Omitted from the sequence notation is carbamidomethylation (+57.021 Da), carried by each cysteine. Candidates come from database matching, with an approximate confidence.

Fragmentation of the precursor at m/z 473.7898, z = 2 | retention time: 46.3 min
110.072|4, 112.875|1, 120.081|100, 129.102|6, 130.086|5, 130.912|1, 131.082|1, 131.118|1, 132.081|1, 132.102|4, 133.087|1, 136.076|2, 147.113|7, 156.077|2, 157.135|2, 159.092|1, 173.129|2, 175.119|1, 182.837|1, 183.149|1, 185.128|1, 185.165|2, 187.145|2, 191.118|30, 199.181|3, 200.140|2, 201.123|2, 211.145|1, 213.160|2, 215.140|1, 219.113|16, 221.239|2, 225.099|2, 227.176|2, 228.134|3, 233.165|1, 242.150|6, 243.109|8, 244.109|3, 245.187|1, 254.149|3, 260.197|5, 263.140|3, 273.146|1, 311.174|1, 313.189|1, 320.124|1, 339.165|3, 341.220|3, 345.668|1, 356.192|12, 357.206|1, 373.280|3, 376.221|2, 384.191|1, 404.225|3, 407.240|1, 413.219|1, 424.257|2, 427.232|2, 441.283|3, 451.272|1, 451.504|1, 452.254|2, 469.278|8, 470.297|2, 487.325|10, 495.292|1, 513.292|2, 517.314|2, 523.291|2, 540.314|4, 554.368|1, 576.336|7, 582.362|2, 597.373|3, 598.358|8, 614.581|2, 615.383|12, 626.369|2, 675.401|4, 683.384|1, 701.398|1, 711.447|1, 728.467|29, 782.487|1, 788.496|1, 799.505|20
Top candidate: FALQNLLK (0.99)
Mods: none
Molecular formula: C45H75N11O11
Calculated mass: 945.5648 Da
Precursor error: +0.3 ppm
Matched intensity: 73%
Bonds covered: 7 of 7
From protein: Pyruvate decarboxylase isozyme 3 (PDC6, P26263)
Species: Saccharomyces cerevisiae
Observed mass: 945.565 Da
Residues whose order the peaks leave open: none
Fragment assignments: 120.08 is Imm-F, 129.10 is y1-H2O, 130.09 is y1-NH3, 147.11 is y1, 157.14 is AL-CO internal, 185.13 is AL internal, 191.12 is a2, 199.18 is LL-CO internal, 200.14 is NL-CO internal, 219.11 is b2, 227.18 is LL internal, 228.13 is NL internal, 242.15 is LQ internal, 243.11 is QN internal, 260.20 is y2, 313.19 is ALQ internal, 341.22 is NLL internal, 356.19 is LQN internal, 373.28 is y3, 427.23 is ALQN internal, 469.28 is LQNL internal, 470.30 is y4-NH3, 487.33 is y4, 598.36 is y5-NH3, 615.38 is y5, 711.45 is y6-NH3, 728.47 is y6, 799.51 is y7

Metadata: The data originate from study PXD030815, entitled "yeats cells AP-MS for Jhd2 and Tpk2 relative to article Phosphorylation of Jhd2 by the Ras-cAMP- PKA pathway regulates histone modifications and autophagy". Taxonomy: Saccharomyces cerevisiae. Yeast grown in YPD to OD600 1.0; bead-beater lysis; anti-FLAG or IgG bead pull-down of tagged bait; on-bead reduction, alkylation, trypsin digestion; C18 desalting; nanoLC (PepMap C18, 70 min gradient) on Q Exactive HF, DDA; Proteome Discoverer search with phosphosites. Digested with trypsin. How were the spectra acquired? On Q Exactive HF, using HCD.